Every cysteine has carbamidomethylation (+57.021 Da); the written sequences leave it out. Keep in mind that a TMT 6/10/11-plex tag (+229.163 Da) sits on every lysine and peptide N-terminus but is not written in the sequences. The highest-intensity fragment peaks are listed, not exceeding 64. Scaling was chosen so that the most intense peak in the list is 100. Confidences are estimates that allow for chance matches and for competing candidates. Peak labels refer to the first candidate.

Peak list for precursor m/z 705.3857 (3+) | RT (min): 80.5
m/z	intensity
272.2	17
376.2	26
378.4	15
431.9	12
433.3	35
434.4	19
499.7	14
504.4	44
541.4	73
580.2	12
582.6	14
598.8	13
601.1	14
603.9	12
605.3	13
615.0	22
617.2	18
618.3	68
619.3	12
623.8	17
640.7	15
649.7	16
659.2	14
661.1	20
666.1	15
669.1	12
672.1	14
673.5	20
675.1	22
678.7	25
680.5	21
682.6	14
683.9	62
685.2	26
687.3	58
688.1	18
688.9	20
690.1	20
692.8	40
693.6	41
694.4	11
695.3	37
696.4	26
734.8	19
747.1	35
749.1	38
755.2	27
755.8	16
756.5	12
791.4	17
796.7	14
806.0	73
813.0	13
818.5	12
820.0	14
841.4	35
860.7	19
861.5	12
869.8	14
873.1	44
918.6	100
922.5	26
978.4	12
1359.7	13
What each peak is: 376.2 is y1, 433.3 is y2, 504.4 is y3, 618.3 is y4, 378.4 is y5^2+, 623.8 is b9^2+, 1359.7 is b10, 680.5 is b10^2+, 749.1 is b11^2+, 806.0 is b12^2+, 841.4 is b13^2+, 869.8 is b14^2+, 541.4 is b8-H2O^2+, 499.7 is b7^2+ or b11^3+, 619.3 is y4 iso1
What it could be:
1) GLHGICMTFLHNAGK (confidence 99%)
Formula: C88[13C]8H154N24[15N]2O23S2 | Mass error: +1.0 ppm | Explained intensity: 31% | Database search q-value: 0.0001 | Protein match: Stanniocalcin-2 (STC2, O76061) | Residues: 80-94 | Observed mass: 2113.135 Da

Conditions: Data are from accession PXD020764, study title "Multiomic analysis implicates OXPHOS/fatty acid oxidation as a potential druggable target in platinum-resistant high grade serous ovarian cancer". Organism of origin: Homo sapiens. Sample details: material: cells; health: high grade serous ovarian cancer; extract: acetyl-lysine peptide enrichment (acetylome); multiplexed conditions: cell line pairs (platinum-sensitive and resistant), carboplatin 8 h, 24 h or vehicle, plus bridge channel. Digestion was done with trypsin. Precursors were fragmented using CID; instrument: Orbitrap Fusion. The fragment scans are low resolution (about ±0.5 m/z).